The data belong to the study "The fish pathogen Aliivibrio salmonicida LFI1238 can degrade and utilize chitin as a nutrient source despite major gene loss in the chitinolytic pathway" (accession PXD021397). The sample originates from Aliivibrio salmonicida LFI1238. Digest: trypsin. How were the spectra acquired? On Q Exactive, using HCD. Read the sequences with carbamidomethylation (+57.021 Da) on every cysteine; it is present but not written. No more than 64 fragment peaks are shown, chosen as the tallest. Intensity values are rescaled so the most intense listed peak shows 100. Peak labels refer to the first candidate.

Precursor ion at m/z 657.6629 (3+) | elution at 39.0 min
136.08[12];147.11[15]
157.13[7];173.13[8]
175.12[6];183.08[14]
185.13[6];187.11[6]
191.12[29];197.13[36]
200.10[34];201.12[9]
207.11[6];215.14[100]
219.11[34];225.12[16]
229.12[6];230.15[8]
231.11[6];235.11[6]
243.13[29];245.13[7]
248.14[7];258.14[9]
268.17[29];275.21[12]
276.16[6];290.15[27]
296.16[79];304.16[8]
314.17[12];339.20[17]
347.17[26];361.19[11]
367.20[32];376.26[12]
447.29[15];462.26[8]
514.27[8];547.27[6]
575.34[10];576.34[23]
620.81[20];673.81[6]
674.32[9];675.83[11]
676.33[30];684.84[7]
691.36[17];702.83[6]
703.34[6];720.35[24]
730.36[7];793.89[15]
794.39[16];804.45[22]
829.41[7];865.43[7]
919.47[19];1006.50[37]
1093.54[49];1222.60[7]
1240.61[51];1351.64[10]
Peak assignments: {"y(1)": 147.11, "y(2)": 275.21, "y(3)": 376.26, "y(4)": 447.29, "y(5)": 576.34, "y(6)": 691.36, "y(7)": 804.45, "y(8)": 919.47, "y(9)": 1006.50, "y(10)": 1093.54, "y(10)^2+": 547.27, "y(11)": 1240.61, "y(11)^2+": 620.81, "y(12)^2+": 684.84, "y(13)^2+": 720.35, "y(14)^2+": 793.89, "y(15)^2+": 829.41, "b(2)": 243.13, "b(3)": 314.17, "y(11)-18": 1222.60, "y(12)-17": 1351.64, "y(12)-18^2+": 675.83, "y(12)-17^2+": 676.33, "b(2)-18": 225.12, "b(3)-18": 296.16, "b(4)-18": 367.20, "b(5)-18": 514.27, "a(2)": 215.14, "internal LA-28": 157.13, "internal LA": 185.13, "internal AF-28": 191.12, "internal AQ": 200.10, "internal DL-28": 201.12, "internal FS-28": 207.11, "internal AF": 219.11, "internal DL": 229.12, "internal TK": 230.15, "internal FS": 235.11, "internal AAF": 290.15, "internal FAQ": 347.17, "internal AAFA": 361.19, "y(14)^2+ isotope": 794.39}
Possible sequences:
- ELAAFAQFSSDLDEATKK, probability 99%
Elemental formula: C87H135N21O31
Monoisotopic mass: 1969.9633 Da
Cleavages seen: 16 of 17
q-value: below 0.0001
Residues the ladder does not order: E1-L2